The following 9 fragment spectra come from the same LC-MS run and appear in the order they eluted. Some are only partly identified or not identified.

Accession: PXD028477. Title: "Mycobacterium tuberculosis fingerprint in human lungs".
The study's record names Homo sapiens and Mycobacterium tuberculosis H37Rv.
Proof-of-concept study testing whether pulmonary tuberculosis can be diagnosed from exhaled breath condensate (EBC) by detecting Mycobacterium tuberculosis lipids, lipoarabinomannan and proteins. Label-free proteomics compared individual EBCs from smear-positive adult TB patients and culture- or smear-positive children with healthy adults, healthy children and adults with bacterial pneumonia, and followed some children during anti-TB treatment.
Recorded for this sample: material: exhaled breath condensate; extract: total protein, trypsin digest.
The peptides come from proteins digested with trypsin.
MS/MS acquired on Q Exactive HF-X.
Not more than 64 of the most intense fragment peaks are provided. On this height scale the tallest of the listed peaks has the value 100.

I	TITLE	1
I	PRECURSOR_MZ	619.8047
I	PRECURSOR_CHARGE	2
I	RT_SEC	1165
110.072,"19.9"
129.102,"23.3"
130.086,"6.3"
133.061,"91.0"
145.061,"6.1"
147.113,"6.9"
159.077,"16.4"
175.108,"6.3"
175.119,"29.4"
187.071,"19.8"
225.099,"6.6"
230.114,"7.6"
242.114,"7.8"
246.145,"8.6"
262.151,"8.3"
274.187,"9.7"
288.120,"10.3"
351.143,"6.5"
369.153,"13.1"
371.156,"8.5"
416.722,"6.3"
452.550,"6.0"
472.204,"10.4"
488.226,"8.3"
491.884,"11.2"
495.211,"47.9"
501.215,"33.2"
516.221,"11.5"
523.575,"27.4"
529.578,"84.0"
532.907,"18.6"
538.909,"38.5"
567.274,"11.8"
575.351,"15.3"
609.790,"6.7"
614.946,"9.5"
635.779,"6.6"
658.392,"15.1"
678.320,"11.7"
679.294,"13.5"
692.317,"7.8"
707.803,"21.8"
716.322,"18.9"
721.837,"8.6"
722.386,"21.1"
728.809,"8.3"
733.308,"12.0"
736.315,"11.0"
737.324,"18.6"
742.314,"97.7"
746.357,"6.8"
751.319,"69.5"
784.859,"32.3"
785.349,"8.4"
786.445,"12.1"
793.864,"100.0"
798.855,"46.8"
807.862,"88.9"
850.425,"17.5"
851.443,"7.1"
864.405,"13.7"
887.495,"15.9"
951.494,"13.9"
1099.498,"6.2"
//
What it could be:
  DATTQM(ox)STLVR 90%
Measured neutral mass: 1237.595 Da
Stretches of unproven order: D1-A2, T4-Q5, S7-L9
Annotation: 175.119 = y(1)+, 722.386 = y(6)+, 187.071 = b(2)+, 159.077 = a(2)+, 887.495 = y(8)-CH4SO+, 575.351 = y(5)+, 658.392 = y(6)-CH4SO+, 951.494 = y(8)+, 786.445 = y(7)-CH4SO+, 288.120 = b(3)+, 274.187 = y(2)+, 371.156 = b(4)-H2O+, 416.722 = y(7)-H2O++

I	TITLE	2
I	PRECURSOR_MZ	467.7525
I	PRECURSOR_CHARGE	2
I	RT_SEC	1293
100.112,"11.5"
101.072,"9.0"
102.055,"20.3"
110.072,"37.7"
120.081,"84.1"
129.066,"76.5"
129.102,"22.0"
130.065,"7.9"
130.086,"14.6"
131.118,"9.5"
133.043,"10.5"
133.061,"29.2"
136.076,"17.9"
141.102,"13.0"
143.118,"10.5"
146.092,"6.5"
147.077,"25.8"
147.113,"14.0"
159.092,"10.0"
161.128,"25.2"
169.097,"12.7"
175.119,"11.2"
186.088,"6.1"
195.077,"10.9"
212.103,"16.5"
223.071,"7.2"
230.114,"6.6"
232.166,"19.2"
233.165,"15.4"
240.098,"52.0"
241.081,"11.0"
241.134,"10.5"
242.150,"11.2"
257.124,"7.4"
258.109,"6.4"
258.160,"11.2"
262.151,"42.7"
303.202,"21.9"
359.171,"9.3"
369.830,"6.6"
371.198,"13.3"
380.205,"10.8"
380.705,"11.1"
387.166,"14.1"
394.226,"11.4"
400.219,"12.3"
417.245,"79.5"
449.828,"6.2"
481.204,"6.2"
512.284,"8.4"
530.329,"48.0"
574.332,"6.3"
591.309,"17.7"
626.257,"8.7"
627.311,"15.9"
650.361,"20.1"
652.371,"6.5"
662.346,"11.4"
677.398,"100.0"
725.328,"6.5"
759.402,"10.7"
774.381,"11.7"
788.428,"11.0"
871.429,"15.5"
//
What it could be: no confident match
Measured neutral mass: 933.490 Da

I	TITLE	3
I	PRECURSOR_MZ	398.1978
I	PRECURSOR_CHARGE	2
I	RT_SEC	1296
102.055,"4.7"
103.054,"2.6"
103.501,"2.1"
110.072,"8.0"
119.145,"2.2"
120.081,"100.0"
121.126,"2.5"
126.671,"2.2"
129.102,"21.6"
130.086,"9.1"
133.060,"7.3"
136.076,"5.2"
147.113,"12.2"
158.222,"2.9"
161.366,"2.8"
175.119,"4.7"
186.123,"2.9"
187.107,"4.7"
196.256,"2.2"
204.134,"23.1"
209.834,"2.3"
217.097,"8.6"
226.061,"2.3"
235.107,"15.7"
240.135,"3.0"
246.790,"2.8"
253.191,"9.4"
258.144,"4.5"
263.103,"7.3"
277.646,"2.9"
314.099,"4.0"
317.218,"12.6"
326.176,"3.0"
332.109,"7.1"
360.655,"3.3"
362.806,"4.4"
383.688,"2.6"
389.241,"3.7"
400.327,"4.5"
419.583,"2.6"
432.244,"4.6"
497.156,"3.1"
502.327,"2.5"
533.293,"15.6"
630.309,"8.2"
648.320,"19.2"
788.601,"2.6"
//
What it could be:
  FDTDIGK 99%
Measured neutral mass: 794.381 Da
Stretches of unproven order: none
Annotation: 120.081 = F immonium, 204.134 = y(2)+, 129.102 = y(1)-H2O+, 648.320 = y(6)+, 235.107 = a(2)+, 533.293 = y(5)+, 317.218 = y(3)+, 147.113 = y(1)+, 130.086 = y(1)-NH3+, 630.309 = y(6)-H2O+, 263.103 = b(2)+, 332.109 = int. DTD, 187.107 = y(2)-NH3+, 432.244 = y(4)+, 258.144 = y(5)-H2O++, 314.099 = int. DTD-H2O, 186.123 = y(2)-H2O+

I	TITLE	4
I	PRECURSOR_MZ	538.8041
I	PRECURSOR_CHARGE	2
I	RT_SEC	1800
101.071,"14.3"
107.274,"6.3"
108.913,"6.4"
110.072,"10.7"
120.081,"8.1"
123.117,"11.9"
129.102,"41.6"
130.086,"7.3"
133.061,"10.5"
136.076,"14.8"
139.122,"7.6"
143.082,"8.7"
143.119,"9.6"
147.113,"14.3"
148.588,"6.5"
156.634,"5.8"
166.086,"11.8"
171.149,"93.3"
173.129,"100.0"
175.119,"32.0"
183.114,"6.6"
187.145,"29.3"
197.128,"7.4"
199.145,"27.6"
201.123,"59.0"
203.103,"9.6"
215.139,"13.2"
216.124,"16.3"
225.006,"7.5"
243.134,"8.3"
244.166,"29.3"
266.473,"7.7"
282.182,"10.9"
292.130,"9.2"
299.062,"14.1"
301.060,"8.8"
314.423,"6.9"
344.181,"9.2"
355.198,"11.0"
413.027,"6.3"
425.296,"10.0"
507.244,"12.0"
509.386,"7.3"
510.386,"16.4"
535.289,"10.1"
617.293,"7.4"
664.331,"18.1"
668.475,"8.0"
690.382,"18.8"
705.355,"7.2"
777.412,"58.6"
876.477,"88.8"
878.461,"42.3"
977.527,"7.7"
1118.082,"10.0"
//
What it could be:
  VVTLEYQPK 99%
Measured neutral mass: 1075.594 Da
Stretches of unproven order: Y6-Q7
Annotation: 171.149 = a(2)+, 777.412 = y(6)+, 878.461 = y(7)+, 129.102 = y(1)-H2O+, 244.166 = y(2)+, 199.145 = b(2)+, 664.331 = y(5)+, 136.076 = Y immonium, 147.113 = y(1)+, 101.071 = Q immonium, 507.244 = int. TLEY, 355.198 = y(3)-NH3+, 282.182 = b(3)-H2O+, 535.289 = y(4)+, 344.181 = int. TLE, 977.527 = y(8)+, 130.086 = y(1)-NH3+

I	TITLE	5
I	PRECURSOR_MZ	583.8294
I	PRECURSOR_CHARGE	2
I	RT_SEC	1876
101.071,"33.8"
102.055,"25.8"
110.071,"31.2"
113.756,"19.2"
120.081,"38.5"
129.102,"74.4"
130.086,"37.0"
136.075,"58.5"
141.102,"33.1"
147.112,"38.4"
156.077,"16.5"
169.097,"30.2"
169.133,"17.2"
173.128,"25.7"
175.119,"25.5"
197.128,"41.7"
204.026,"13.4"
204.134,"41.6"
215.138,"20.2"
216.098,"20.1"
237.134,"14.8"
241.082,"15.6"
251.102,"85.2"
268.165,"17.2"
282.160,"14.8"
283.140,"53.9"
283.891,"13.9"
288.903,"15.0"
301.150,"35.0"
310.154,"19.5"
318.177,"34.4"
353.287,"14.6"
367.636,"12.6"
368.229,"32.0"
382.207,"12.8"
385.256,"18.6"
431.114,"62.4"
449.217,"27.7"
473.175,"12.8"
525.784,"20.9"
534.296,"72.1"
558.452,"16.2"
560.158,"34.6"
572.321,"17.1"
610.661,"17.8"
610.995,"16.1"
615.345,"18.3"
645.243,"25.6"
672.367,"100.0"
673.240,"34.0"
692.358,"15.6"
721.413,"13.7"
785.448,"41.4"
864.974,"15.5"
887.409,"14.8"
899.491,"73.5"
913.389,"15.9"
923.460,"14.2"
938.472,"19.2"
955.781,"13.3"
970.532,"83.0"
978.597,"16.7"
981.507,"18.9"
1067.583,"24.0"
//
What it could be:
  VPANLGTEPLR 99%
Measured neutral mass: 1165.644 Da
Stretches of unproven order: T7-E8, P9-L10
Annotation: 672.367 = y(6)+, 970.532 = y(9)+, 899.491 = y(8)+, 534.296 = y(10)++, 283.140 = int. PAN, 197.128 = b(2)+, 785.448 = y(7)+, 368.229 = y(3)-NH3+, 102.055 = E immonium, 175.119 = y(1)+, 1067.583 = y(10)+, 525.784 = y(10)-NH3++, 385.256 = y(3)+, 615.345 = y(5)+, 169.133 = a(2)+, 268.165 = b(3)+, 382.207 = b(4)+

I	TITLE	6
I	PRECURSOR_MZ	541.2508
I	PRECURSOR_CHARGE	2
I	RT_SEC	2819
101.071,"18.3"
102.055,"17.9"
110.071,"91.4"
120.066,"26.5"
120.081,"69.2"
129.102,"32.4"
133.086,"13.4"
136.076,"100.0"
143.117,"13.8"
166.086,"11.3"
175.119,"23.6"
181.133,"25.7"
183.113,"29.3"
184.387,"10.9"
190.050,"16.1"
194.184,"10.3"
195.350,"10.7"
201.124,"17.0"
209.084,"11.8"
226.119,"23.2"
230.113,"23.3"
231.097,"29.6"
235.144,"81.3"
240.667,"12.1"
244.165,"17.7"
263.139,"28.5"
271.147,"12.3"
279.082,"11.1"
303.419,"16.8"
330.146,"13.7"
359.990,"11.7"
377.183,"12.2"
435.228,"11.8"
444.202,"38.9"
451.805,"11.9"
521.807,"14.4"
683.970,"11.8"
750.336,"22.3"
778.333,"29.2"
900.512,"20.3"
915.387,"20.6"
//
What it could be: unknown
Measured neutral mass: 1080.487 Da

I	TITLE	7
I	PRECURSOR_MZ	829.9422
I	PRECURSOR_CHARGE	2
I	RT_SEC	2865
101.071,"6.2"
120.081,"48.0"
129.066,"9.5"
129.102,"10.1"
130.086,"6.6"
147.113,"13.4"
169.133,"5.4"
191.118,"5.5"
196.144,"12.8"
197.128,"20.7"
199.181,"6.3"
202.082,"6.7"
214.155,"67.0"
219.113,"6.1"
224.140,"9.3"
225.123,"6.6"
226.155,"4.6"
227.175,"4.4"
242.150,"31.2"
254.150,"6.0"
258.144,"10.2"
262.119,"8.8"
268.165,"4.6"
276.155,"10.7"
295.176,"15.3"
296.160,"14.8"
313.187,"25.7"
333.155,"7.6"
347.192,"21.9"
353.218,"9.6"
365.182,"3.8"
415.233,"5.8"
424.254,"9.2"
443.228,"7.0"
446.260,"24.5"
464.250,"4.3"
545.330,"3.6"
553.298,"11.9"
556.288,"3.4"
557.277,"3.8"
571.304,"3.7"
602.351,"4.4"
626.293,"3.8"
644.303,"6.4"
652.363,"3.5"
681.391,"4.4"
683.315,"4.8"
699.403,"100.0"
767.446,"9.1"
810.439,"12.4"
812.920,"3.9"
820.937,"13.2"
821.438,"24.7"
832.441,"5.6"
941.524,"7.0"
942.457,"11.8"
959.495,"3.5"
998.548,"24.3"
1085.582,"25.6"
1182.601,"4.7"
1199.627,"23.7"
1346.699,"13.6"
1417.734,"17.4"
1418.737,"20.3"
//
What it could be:
  QIAFNSGLEPGVVAEK 99%
Measured neutral mass: 1657.870 Da
Stretches of unproven order: Q1-I2, L8-E9
Annotation: 699.403 = y(7)+, 214.155 = a(2)+, 120.081 = F immonium, 242.150 = b(2)+, 313.187 = b(3)+, 1085.582 = y(11)+, 821.438 = precursor-H2O++ isotope, 446.260 = y(4)+, 998.548 = y(10)+, 1199.627 = y(12)+, 347.192 = y(3)+, 1418.737 = y(14)+ isotope, 1417.734 = y(14)+, 295.176 = b(3)-H2O+, 296.160 = b(3)-NH3+, 1346.699 = y(13)+, 147.113 = y(1)+, 820.937 = precursor-H2O++, 810.439 = y(8)-H2O+, 553.298 = int. PGVVAE, 276.155 = y(2)+, 258.144 = y(2)-H2O+, 129.102 = y(1)-H2O+, 353.218 = int. PGVV, 224.140 = b(2)-H2O+, 424.254 = int. PGVVA, 262.119 = int. FN, 333.155 = int. AFN, 443.228 = b(4)-NH3+, 941.524 = y(9)+, 202.082 = int. NS, 130.086 = y(1)-NH3+, 225.123 = b(2)-NH3+, 644.303 = b(6)-NH3+, 101.071 = a(1)+, 219.113 = int. AF, 254.150 = int. PGV, 191.118 = int. AF-CO, 1182.601 = y(12)-NH3+, 602.351 = y(6)+, 681.391 = y(7)-H2O+, 557.277 = b(5)-NH3+, 545.330 = y(5)+, 556.288 = b(5)-H2O+

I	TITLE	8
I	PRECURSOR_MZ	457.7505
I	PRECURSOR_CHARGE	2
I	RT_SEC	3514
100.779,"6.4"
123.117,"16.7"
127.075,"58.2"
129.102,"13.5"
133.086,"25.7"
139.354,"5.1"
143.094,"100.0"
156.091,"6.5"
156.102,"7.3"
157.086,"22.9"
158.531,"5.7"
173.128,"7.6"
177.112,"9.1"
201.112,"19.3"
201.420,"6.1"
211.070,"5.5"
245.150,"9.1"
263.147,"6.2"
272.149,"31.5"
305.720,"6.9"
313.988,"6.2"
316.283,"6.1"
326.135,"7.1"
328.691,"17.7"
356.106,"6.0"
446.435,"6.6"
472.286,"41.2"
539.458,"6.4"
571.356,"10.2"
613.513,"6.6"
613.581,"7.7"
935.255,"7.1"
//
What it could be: none found
Measured neutral mass: 913.486 Da

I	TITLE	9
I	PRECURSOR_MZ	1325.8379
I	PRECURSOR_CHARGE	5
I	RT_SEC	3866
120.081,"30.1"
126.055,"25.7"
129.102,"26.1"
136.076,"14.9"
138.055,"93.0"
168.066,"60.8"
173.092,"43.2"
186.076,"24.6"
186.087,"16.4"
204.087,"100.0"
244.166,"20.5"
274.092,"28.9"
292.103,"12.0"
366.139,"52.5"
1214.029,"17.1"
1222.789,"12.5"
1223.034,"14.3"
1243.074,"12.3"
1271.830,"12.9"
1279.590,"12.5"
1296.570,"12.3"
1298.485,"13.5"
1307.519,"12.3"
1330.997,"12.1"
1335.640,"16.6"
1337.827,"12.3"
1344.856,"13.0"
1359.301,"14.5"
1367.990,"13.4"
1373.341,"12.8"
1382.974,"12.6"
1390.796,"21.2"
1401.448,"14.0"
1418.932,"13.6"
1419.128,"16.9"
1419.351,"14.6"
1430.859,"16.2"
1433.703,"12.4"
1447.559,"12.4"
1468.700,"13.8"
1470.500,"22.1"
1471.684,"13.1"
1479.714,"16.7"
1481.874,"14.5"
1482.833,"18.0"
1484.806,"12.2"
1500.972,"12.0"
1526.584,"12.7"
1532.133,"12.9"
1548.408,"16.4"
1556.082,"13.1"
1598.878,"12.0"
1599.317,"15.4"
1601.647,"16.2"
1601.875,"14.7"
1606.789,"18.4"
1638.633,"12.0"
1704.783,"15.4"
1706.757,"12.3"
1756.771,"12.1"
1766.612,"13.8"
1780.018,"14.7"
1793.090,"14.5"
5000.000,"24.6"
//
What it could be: no confident match
Measured neutral mass: 6624.153 Da